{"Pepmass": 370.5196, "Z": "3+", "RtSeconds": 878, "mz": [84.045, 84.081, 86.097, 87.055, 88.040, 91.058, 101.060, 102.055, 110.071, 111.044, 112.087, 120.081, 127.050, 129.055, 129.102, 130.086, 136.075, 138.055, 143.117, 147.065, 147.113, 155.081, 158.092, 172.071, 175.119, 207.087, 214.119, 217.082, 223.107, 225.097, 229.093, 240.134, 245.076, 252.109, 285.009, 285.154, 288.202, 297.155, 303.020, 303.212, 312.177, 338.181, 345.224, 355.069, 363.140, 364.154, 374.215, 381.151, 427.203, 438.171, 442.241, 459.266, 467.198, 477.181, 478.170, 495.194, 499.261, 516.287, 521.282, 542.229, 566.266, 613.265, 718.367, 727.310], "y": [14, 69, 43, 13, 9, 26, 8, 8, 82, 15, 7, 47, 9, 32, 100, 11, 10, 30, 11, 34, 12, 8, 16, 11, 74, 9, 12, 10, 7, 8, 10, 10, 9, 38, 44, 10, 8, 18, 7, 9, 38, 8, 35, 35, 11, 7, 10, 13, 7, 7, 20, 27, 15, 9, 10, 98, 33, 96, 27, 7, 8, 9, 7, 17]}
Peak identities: imm. E-H2O 84.045, imm. L/I 86.097, imm. N 87.055, imm. E 102.055, imm. H 110.071, imm. R-NH3 112.087, y1-NH3 158.092, internal GN 172.071, y1 175.119, internal GGV 214.119, internal GNG 229.093, b2 252.109, internal NGL 285.154, y2 288.202, y3 345.224, b3-H2O 363.140, b3 381.151, b4 438.171, y4-NH3 442.241, y4 459.266, a5 467.198, b5-H2O 477.181, b5-NH3 478.170, b5 495.194, y5-NH3 499.261, y5 516.287
Peptide call: HNEGGVGNGLR
Estimated confidence: firm, 99%
PTMs: none
Molecular formula: C44H72N18O16
Matched intensity: 49%
Bonds covered: 9 of 10
Precursor neutral mass: 1108.537 Da

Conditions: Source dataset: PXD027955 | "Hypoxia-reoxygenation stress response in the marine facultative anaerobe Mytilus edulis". Sample species: Mytilus edulis. The protease used was trypsin. For these measurements the instrument was Q Exactive.